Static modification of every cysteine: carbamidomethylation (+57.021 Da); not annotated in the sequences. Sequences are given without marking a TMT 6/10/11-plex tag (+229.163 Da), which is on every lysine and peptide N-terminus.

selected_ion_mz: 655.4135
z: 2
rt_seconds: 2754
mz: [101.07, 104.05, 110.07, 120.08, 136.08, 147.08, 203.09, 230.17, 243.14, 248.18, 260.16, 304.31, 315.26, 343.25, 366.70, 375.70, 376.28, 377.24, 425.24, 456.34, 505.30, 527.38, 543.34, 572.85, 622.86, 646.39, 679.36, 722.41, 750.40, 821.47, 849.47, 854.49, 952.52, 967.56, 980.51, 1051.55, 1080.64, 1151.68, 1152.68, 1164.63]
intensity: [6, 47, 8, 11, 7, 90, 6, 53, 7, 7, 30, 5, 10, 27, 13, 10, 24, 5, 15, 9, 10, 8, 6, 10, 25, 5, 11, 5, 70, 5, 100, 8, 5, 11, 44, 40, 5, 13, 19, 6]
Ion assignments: y1 (376.28), y5 (854.49), y6 (967.56), b1 (343.25), b2 (456.34), a1 (315.26), parent-H2O²⁺ (646.39), immonium F (120.08), cleaved tag (230.17)
Candidate: LLTTFEK
Conf.: 90%
Molecular formula: C56[13C]8H106N10[15N]2O16
Precursor error: +5.0 ppm
Share of listed intensity explained: 20%
Cleavages seen: 3 of 6
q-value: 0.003
Measured neutral mass: 1308.812 Da
Stretches of unproven order: T3-E6

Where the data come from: The sample was taken from Rattus norvegicus. Sample conditions: material: adenohypophysis; multiplexed conditions: negative control and GnRH (gonadorelin) treated. The proteins were cleaved with trypsin. Which instrument and fragmentation? Q Exactive HF and HCD.